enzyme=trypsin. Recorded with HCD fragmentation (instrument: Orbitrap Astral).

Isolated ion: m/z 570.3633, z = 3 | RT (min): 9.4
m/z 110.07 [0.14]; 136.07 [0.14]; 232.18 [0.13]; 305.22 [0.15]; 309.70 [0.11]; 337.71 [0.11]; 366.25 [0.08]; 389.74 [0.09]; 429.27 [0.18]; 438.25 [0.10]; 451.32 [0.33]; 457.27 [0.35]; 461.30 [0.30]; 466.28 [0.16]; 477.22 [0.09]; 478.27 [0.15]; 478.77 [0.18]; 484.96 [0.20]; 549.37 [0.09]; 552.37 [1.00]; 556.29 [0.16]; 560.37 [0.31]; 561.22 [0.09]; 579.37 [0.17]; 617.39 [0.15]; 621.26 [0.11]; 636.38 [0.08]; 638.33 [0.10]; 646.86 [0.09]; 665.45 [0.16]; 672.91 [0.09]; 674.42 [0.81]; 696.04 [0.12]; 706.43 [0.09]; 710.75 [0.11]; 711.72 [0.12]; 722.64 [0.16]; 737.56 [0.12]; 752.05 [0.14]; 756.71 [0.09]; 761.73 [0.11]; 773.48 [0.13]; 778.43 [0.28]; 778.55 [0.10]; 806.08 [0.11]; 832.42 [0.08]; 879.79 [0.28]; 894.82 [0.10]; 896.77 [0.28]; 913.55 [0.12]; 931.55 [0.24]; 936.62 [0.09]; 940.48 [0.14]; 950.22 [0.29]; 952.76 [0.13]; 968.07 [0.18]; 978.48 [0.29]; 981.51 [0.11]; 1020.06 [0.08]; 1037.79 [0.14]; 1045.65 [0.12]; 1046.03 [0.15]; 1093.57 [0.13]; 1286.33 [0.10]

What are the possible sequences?
[TMTpro]-GVVGGVTGIITK[TMTpro]
How sure: almost certain, 99%

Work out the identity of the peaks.
451.32 -> y1 | 552.37 -> y2 | 665.45 -> y3 | 778.55 -> y4 | 936.62 -> y6 | 461.30 -> b2 | 560.37 -> b3 | 617.39 -> b4 | 674.42 -> b5 | 773.48 -> b6 | 931.55 -> b8 | 913.55 -> b8-H2O | 305.22 -> intact tag

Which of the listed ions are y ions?
y1, y2, y3, y4 and y6.

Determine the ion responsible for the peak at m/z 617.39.
Assignment for m/z 617.39: b4, i.e. the first 4 residues (GVVG), charge 1+.